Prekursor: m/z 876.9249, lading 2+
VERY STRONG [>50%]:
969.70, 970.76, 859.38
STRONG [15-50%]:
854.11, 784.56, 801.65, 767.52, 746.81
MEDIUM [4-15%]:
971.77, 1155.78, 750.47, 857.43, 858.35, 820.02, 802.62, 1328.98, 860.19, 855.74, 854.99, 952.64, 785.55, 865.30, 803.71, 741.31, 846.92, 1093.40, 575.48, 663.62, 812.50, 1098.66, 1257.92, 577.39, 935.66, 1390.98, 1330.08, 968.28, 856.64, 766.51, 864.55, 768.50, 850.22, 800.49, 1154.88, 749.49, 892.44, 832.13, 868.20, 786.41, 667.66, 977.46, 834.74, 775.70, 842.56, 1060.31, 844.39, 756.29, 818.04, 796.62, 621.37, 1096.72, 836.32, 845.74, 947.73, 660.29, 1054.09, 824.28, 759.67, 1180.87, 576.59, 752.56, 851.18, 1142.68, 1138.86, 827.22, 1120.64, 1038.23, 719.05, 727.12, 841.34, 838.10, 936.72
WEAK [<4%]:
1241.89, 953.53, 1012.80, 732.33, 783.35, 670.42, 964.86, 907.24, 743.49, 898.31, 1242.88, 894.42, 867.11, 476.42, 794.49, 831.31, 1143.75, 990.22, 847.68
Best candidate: FNYSSGQPAPEVITDK (very high, 99%)
Molecular formula: C78H117N19O27
Explained intensity: 40%
Bonds covered: 9 of 15
Precursor neutral mass: 1751.835 Da
Order taken from the database: F1-N2, G6-Q7, P8-A9, P10-E11, T14-K16
Identified fragments:
m/z 476.42: y4
m/z 575.48: y5
m/z 746.81: y14^2+
m/z 766.51: b7-H2O
m/z 767.52: b7-NH3
m/z 768.50: b7-NH3 isotope
m/z 784.56: b7
m/z 785.55: b7 isotope
m/z 801.65: y7
m/z 802.62: y7 isotope
m/z 864.55: b8-NH3
m/z 935.66: b9-NH3
m/z 936.72: b9-NH3 isotope
m/z 952.64: b9
m/z 953.53: b9 isotope
m/z 969.70: y9
m/z 970.76: y9 isotope
m/z 1154.88: y11
m/z 1241.89: y12
m/z 1242.88: y12 isotope
m/z 1328.98: y13
m/z 1330.08: y13 isotope
m/z 1390.98: b13

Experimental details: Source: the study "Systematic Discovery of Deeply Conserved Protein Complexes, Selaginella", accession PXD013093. Sampled organism(s): Selaginella moellendorffii. Conditions of this sample: run type: fraction series; material: green tissue; extract: native protein extract, size exclusion chromatography; fraction: SEC fraction 30. Enzyme used for proteolysis: trypsin. Acquisition was done on Orbitrap Fusion Lumos. Low-resolution MS/MS; allow 0.5 m/z on fragment masses.